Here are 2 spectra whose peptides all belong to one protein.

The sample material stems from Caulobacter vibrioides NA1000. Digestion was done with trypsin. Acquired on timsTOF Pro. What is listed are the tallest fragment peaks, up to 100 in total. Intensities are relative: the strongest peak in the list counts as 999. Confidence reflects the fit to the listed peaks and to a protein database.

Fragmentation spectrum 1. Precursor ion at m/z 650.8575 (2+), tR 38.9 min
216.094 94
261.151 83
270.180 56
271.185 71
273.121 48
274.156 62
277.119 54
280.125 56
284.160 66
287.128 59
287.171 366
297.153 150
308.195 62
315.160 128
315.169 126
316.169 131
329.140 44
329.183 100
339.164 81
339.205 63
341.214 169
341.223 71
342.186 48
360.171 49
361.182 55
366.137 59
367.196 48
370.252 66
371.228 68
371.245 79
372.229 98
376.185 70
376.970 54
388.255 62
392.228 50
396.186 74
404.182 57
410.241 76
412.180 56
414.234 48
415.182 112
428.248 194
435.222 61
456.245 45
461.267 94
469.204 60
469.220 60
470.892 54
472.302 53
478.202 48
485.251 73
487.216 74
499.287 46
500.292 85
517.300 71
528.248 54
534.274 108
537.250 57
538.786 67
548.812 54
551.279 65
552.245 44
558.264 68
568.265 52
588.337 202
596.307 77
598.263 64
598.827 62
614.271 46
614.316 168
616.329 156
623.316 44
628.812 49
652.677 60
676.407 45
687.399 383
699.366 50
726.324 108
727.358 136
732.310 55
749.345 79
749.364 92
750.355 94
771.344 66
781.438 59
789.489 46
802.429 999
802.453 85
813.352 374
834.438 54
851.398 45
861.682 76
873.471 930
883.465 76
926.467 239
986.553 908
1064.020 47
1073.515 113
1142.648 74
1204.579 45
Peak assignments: [(388.255, "y3 +QLK"), (517.300, "y4 +E"), (588.337, "y5 +A"), (687.399, "y6 +V"), (802.429, "y7 +D"), (873.471, "y8 +A"), (986.553, "y9 +L"), (1142.648, "y11 +GV"), (216.094, "b3 +SAG"), (315.169, "b4 +V"), (428.248, "b5 +L"), (499.287, "b6 +A"), (614.316, "b7 +D"), (371.228, "y3-17"), (598.827, "y12-17^2"), (297.153, "b4-18"), (410.241, "b5-18"), (596.307, "b7-18"), (287.171, "a4"), (270.180, "GVL internal"), (415.182, "DVAE internal")]
Candidate: SAGVLADVAEQLK
Estimated confidence: 0.99

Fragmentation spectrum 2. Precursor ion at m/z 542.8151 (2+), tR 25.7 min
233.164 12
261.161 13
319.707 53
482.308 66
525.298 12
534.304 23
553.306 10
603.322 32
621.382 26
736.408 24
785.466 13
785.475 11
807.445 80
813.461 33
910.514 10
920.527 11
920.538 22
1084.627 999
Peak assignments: [(482.308, "y4"), (319.707, "y5^2 +R"), (261.161, "b2 +FL"), (603.322, "b5 +ADR"), (813.461, "b7 +PL"), (910.514, "b8 +P"), (621.382, "y5-17"), (736.408, "y6-17"), (807.445, "y7-17"), (920.527, "y8-17"), (233.164, "a2"), (785.466, "a7"), (534.304, "p-17^2"), (1084.627, "p")]
Candidate: FLADRPLPR
Estimated confidence: 0.99

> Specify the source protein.
Glycosyltransferase family 1 protein (CCNA_03922, A0A0H3J1H3).

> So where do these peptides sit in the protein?
FLADRPLPR (217-225), SAGVLADVAEQLK (336-348).

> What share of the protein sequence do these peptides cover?
They account for 22 of the protein's 353 residues (6%).